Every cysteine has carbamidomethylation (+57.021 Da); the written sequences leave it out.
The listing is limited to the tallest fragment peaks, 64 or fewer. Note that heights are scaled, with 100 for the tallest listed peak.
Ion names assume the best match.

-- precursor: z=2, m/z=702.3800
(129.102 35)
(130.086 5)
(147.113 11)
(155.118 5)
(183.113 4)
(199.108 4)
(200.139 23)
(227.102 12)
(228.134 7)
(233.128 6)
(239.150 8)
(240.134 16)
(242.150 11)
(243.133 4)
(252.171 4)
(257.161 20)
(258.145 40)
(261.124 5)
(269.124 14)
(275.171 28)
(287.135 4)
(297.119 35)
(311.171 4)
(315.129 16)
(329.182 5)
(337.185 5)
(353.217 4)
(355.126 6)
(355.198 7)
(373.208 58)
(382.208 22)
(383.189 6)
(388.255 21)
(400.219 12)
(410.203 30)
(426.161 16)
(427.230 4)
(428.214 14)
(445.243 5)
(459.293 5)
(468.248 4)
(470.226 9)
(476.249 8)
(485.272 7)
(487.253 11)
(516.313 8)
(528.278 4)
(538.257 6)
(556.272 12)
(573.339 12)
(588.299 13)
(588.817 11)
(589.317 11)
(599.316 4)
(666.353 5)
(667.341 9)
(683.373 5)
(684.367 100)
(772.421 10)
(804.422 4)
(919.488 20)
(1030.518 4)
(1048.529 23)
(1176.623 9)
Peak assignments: [(129.102, "y1-H2O"), (130.086, "y1-NH3"), (147.113, "y1"), (199.108, "internal-PE-CO"), (200.139, "a2"), (227.102, "internal-PE"), (228.134, "b2"), (258.145, "y2-H2O"), (311.171, "internal-LTN-H2O"), (329.182, "internal-LTN"), (355.198, "y3-H2O"), (373.208, "y3"), (400.219, "b7-NH3^2"), (468.248, "b4-NH3"), (470.226, "y4-NH3"), (476.249, "internal-KEFA"), (485.272, "b4"), (487.253, "y4"), (588.299, "y5"), (588.817, "y10^2"), (589.317, "y10^2+i"), (683.373, "y6-H2O"), (772.421, "y7"), (919.488, "y8"), (1030.518, "y9-H2O"), (1048.529, "y9"), (1176.623, "y10")]
Putative peptide: NLKEFALTNPEK [almost certain]
Mods: none
Molecular formula: C63H102N16O20
Matched intensity: 43%
Bonds covered: 8 of 11
Taxon: Homo sapiens
Observed mass: 1402.745 Da

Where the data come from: Sampled organism(s): Homo sapiens. Precursor fragmentation: HCD.